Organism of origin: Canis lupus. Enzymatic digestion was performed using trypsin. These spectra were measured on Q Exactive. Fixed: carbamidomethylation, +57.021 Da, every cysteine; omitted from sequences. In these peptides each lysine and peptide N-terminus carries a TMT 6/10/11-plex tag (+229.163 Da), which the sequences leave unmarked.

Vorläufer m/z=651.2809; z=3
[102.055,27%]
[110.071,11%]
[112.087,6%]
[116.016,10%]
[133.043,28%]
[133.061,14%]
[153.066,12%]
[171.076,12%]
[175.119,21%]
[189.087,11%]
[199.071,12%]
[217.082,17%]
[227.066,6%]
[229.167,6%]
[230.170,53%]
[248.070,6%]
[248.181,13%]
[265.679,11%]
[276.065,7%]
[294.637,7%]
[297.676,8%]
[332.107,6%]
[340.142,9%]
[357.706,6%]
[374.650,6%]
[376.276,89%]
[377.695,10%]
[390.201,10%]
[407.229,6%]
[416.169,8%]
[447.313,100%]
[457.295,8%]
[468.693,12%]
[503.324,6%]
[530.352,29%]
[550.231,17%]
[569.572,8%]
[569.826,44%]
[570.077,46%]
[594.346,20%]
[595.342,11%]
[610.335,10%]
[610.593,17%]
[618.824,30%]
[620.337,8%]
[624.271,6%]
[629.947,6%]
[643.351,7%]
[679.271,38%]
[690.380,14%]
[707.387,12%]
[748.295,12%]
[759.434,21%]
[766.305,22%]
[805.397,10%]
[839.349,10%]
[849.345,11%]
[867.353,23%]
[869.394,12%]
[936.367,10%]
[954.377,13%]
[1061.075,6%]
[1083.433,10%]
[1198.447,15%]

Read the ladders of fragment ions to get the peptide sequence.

Given a precursor m/z of 651.2809 and a charge of 3+, the neutral mass equals 1950.821 Da.

For the y series, read from the C-terminus and start from water plus a proton (19.018):
y1 376.276: +357.258 = K(+229.16)
y2 447.313: +71.037 = A
y3 594.346: +147.033 = M(+15.99)
y5 869.394: +275.048 = a mass that would fit C(+57.02) + D
Remainder from the last y ion to MH+: 1082.43 = a gap, not read here

b series, read from the N-terminus, beginning at a proton (1.007):
b1 390.201: +389.194 = C(+57.02) with the terminal +229.16
b2 550.231: +160.030 = C(+57.02)
b3 679.271: +129.040 = E
b4 766.305: +87.034 = S
b5 867.353: +101.048 = T
b6 954.377: +87.024 = S
b7 1083.433: +129.056 = E
b8 1198.447: +115.014 = D

The complement of y 594.346 lies 160.04 from b 1198.447: C(+57.02)

CCESTSEDCM[+15.9949]AK, calculated mass 1950.820 Da, is the peptide that was matched.

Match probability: 99%
Peak identities: immonium E (102.06); immonium C(cam) (133.04); cleaved tag (230.17); y3-CH4SO^2+ (265.68); y3^2+ (297.68); SED internal (332.11); y1 (376.28); y4^2+ (377.70); b1 (390.20); y2 (447.31); y3-CH4SO (530.35); b2 (550.23); y3 (594.35); parent-CH4SO^3+ (629.95); b3 (679.27); y4-CH4SO (690.38); b4-H2O (748.30); b4 (766.31); b5-H2O (849.35); b5 (867.35); y5 (869.39); b6-H2O (936.37); b6 (954.38); b7 (1083.43); b8 (1198.45)